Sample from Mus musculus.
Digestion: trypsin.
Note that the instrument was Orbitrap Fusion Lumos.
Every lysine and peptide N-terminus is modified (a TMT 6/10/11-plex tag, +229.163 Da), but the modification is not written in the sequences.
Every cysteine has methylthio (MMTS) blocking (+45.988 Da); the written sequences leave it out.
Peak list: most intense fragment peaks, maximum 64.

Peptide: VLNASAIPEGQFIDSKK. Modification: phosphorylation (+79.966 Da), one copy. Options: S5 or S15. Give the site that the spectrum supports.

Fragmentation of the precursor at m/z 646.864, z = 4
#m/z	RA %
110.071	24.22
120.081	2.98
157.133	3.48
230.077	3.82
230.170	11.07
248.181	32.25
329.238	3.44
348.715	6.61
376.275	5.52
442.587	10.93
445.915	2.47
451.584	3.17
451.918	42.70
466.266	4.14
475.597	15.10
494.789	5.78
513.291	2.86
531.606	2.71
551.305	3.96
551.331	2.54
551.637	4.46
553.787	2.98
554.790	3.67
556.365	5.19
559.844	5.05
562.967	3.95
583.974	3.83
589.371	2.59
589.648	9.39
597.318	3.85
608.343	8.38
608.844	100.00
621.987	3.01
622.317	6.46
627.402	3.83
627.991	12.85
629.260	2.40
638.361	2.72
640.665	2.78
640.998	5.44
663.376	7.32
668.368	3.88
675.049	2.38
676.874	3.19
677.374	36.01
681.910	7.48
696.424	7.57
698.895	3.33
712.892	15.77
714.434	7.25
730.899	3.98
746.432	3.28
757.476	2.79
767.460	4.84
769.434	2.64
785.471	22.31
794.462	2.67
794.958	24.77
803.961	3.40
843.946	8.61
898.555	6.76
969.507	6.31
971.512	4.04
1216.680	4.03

S15 is the modified position, so the peptide reads VLNASAIPEGQFIDS[Phospho]KK. b5 at 714.434, b6 at 785.471 and y10(2+) at 843.946: consistent with S15, not with S5.

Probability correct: 99%
Labelled peaks: y1 +K 376.275 | y6(2+) 638.361 | y8(2+) +GQ 730.899 | y10(2+) +PE 843.946 | y10(3+) 562.967 | b1 +V 329.238 | b3 +LN 556.365 | b4 +A 627.402 | b5 +S 714.434 | b6 +A 785.471 | b7 +I 898.555 | y6-H3PO4(2+) 589.371 | y8-H3PO4(2+) 681.910 | y9-H3PO4(2+) 746.432 | y10-H3PO4(2+) 794.958 | b5-H2O 696.424 | b6-H2O 767.460 | a6 757.476 | imm F 120.081 | tag ion 230.170